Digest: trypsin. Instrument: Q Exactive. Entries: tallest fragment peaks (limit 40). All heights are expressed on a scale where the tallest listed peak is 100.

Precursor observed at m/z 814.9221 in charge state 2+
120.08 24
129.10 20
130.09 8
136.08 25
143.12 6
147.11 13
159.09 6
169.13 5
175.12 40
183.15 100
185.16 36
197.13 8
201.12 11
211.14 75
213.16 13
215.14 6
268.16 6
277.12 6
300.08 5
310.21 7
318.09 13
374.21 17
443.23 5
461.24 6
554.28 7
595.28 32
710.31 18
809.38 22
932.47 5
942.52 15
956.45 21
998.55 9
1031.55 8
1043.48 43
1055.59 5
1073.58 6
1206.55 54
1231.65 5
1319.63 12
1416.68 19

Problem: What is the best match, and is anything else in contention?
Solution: VIPLYSFVDYAADR - 99%

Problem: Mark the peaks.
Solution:
ion	m/z
immonium F	120.08
immonium Y	136.08
y1	175.12
IP-CO internal	183.15
a2	185.16
IP internal	211.14
b2	213.16
b3	310.21
PLY internal	374.21
PLYS internal	461.24
y5	595.28
y6	710.31
y7	809.38
y8	956.45
y9	1043.48
y10	1206.55
y11	1319.63
y12	1416.68

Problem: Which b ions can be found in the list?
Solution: b2 and b3.